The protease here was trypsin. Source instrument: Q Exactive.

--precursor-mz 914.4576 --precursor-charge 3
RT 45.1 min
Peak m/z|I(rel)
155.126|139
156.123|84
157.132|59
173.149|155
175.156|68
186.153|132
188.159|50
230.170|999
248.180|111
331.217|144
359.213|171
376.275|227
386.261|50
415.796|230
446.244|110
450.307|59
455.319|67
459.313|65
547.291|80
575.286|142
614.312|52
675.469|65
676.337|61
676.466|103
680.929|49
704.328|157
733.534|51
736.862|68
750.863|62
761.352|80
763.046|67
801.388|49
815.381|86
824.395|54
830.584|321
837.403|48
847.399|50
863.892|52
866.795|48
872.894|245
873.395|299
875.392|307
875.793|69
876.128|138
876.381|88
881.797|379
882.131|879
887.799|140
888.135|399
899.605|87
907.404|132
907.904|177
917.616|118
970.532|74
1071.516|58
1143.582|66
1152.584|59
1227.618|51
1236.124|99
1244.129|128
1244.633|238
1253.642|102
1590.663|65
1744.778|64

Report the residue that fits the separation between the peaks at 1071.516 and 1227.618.
With a residue mass of 156.101, arginine (R) matches the gap of 156.102.

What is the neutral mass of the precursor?
2740.351 Da [(m/z − 1.00728) × 3].

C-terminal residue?
Residue: lysine (K).

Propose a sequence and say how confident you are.
[TMT6plex]-ESEEGNPVRGSEEDS[Phospho]PK[TMT6plex]K[TMT6plex]
P(correct): 99%

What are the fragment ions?
whole tag 230.170, a1 331.217, b1 359.213, y1 376.275, y3++ 415.796, b2 446.244, y4-H3PO4++ 450.307, a3 547.291, b3 575.286, b9++ 614.312, a4 676.337, b4 704.328, y2 733.534, b12++ 750.863, b5 761.352, b13++ 815.381, y3 830.584, a6 847.399, b14-H2O++ 863.892, b14++ 872.894, b14++ isotope 873.395, b6 875.392, p-H3PO4+++ 881.797, p-H3PO4+++ isotope 882.131, y4-H3PO4 899.605, b15-H3PO4++ 907.404, b15-H3PO4++ isotope 907.904, y14-H3PO4++ 970.532, b8 1071.516, b9 1227.618, b14 1744.778

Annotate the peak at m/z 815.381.
m/z 815.381 is due to b13++, that is, the first 13 residues (ESEEGNPVRGSEE), charge 2+.

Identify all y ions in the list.
y1, y2 and y3.